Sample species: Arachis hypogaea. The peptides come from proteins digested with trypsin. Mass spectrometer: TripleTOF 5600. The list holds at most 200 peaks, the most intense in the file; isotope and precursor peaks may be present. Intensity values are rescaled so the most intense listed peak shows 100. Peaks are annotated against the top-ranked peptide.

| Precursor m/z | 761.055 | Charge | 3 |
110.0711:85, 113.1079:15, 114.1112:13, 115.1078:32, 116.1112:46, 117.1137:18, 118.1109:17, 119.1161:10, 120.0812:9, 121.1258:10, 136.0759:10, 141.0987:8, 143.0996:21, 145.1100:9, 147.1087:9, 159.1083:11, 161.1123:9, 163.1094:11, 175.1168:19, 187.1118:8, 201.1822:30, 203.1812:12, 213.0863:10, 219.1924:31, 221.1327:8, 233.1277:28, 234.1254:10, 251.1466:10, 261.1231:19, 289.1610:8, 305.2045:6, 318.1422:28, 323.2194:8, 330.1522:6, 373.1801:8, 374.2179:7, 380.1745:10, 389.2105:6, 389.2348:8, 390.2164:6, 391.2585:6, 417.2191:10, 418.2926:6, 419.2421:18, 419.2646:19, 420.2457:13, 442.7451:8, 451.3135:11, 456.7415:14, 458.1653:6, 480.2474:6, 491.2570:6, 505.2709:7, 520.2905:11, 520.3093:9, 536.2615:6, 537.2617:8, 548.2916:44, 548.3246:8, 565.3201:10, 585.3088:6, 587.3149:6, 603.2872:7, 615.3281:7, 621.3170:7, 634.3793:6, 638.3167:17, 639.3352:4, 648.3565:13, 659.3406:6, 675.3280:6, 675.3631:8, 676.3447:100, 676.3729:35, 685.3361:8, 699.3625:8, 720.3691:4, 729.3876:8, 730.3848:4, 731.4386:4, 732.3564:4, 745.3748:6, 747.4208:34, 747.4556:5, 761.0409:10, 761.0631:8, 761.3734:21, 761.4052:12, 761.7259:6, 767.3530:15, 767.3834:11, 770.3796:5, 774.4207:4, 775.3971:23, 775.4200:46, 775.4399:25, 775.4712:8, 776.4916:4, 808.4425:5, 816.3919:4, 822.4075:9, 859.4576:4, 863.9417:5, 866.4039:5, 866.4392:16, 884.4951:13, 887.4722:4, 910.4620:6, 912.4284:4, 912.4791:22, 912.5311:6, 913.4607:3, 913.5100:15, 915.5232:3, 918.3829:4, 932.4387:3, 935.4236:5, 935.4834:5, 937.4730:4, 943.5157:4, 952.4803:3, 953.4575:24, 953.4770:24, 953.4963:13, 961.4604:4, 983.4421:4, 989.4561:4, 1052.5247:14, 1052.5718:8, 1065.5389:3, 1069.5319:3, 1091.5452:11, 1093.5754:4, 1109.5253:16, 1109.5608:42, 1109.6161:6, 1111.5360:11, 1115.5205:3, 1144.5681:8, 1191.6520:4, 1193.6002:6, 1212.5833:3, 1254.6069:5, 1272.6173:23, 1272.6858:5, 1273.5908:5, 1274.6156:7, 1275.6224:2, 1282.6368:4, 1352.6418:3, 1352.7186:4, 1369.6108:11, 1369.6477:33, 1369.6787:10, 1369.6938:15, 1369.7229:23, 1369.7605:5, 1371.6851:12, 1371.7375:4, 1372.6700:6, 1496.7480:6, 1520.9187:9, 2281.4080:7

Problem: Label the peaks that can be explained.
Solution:
immonium H: 110.0711
tag reporter: 113.1079
tag reporter: 114.1112
tag reporter: 115.1078
tag reporter: 116.1112
tag reporter: 117.1137
tag reporter: 118.1109
tag reporter: 119.1161
immonium Y: 136.0759
y1: 175.1168
y2: 289.1610
internal PYG: 318.1422
y3-NH3: 373.1801
a1: 391.2585
b5++: 456.7415
b6++: 505.2709
a2: 520.3093
b2: 548.2916
y5: 638.3167
a3: 648.3565
b3-NH3: 659.3406
b3: 676.3447
y12++: 685.3361
b10-H2O++: 699.3625
a4: 747.4208
y6: 767.3834
b4: 775.4200
b12++: 822.4075
b13-H2O++: 863.9417
y7: 866.4392
b5: 912.4791
b14-H2O++: 937.4730
y8: 953.4770
y9: 1052.5247
y10-H2O: 1091.5452
y10: 1109.5608
b8-NH3: 1212.5833
y11-H2O: 1254.6069
y11: 1272.6173
y12-NH3: 1352.6418
y12: 1369.6787
b11-H2O: 1496.7480

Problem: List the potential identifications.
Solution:
1) [iTRAQ8plex]-NEQVHPYGVSVETFTNR - 0.99